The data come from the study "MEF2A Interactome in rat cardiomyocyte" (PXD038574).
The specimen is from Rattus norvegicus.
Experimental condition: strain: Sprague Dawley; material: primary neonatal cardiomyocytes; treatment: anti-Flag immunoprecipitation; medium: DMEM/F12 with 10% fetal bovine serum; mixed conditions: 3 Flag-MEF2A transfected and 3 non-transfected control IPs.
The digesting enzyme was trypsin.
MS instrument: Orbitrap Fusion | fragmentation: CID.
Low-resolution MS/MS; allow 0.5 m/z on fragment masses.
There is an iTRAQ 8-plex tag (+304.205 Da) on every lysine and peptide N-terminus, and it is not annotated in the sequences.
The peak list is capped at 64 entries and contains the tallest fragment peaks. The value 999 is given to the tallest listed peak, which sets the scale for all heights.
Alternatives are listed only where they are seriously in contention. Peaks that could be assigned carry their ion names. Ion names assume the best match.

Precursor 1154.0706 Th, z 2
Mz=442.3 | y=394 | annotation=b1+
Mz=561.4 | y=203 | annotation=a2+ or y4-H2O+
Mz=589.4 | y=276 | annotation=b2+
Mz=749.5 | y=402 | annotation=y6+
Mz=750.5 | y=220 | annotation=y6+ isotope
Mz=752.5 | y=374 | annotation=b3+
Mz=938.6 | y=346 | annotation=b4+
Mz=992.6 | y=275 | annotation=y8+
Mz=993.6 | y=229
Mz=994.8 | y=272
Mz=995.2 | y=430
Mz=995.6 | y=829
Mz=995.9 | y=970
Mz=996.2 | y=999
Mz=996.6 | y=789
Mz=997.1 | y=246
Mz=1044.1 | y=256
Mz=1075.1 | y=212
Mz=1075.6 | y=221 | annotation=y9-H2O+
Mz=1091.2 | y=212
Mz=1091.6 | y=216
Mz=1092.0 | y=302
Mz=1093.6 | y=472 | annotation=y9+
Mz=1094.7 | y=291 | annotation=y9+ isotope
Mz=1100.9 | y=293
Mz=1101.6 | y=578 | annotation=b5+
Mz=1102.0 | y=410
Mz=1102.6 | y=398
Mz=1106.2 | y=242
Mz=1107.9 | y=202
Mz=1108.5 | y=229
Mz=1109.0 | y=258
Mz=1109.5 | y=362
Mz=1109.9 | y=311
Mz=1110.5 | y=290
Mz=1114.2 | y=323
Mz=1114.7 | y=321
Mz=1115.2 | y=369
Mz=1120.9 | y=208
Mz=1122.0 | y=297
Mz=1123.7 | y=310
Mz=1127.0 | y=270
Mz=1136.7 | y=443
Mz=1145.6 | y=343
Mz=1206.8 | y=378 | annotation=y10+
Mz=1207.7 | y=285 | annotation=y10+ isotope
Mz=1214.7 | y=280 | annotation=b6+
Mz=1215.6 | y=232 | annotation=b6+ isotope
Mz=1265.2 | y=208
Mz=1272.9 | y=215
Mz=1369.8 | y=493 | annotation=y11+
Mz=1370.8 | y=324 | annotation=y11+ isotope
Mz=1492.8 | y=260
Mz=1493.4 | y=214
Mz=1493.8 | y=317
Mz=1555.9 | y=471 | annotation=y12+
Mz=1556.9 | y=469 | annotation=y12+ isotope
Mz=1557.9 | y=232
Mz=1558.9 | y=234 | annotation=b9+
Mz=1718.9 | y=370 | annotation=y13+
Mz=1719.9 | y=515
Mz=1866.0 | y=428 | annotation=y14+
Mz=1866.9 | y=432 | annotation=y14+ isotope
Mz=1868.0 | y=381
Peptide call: HFYWYLTNEGIQYLR
How sure: 99%
Mods: only the fixed ones | Molecular formula: C104[13C]7H155N26[15N]O27 | Calculated monoisotopic mass: 2306.1791 Da | Precursor mass error: -22.7 ppm | Matched intensity: 37% | Bonds covered: 8 of 14 | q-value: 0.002 | Neutral mass: 2306.127 Da | Residues whose order the peaks leave open: N8-E9, G10-R15